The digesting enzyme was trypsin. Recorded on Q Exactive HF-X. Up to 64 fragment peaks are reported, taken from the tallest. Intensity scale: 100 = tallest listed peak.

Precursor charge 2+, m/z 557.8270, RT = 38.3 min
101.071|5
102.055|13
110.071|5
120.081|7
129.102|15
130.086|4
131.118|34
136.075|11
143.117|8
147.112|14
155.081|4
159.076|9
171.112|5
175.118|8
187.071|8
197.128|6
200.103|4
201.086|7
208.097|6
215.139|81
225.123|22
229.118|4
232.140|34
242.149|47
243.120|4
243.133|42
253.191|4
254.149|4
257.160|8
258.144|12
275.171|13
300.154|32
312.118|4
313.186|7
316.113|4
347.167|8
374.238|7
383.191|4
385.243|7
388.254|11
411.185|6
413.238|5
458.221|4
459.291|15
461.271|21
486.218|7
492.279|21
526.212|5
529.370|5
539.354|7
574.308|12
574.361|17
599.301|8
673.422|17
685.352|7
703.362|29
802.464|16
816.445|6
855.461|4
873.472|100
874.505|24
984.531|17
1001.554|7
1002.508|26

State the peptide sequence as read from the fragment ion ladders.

A neutral mass of 1113.639 Da follows from the precursor at m/z 557.8270 with charge 2+.

y series, reading in from the C-terminus, initial value water plus a proton (19.018):
y1 147.112: +128.094 = K
y3 374.238: +227.126 = a mass that would fit A + R, or L/I + N, or Q + V
y4 461.271: +87.033 = S
y6 673.422: +212.151 = a mass that would fit L/I + V
y7 802.464: +129.042 = E
y9 1001.554: +199.090 = a mass that would fit A + Q
Final y -> MH+: 113.09 = L/I

b ladder as read from the N-terminus, with a proton (1.007) as the base:
b2 242.149: +241.142 = a mass that would fit L/I + Q
b3 313.186: +71.037 = A
b 855.461: +542.275 = an open gap
From the last b ion to the whole peptide (MH+, less water): 241.18 = a mass that would fit K + L/I

b 242.149 plus y 1001.554 differs from the neutral mass plus two protons by 128.05 = Q
b 855.461 plus y 374.238 differs from the neutral mass plus two protons by 114.05 = N
b 855.461 plus y 147.112 differs from the neutral mass plus two protons by 113.08 = L/I

Partial sequence: LQAE<gap 212.151>SNLK. Mass does not tell L from I, so L stands for either.

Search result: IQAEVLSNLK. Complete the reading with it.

The gap of 212.151 is VL, calculated 212.152.
Whole peptide: calculated 1113.639 Da, measured 1113.639.

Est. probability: 99%
What each peak is:
mz,ion
147.112,y1+ +K
374.238,y3+ +NL
461.271,y4+ +S
673.422,y6+ +VL
802.464,y7+ +E
1001.554,y9+ +QA
242.149,b2+ +IQ
313.186,b3+ +A
855.461,b8+
129.102,y1-H2O+
130.086,y1-NH3+
984.531,y9-NH3+
492.279,y9-H2O++
225.123,b2-NH3+
101.071,imm. Q
102.055,imm. E
Likely co-fragmented peptide: LEGLEDALQK/2 at m/z 558.30, with b2+ 243.133, y2+ 275.171, b3+ 300.154, y3+ 388.254, b4+ 413.238, y4+ 459.291, y6+ 703.362, y7+ 816.445, y9+ 1002.508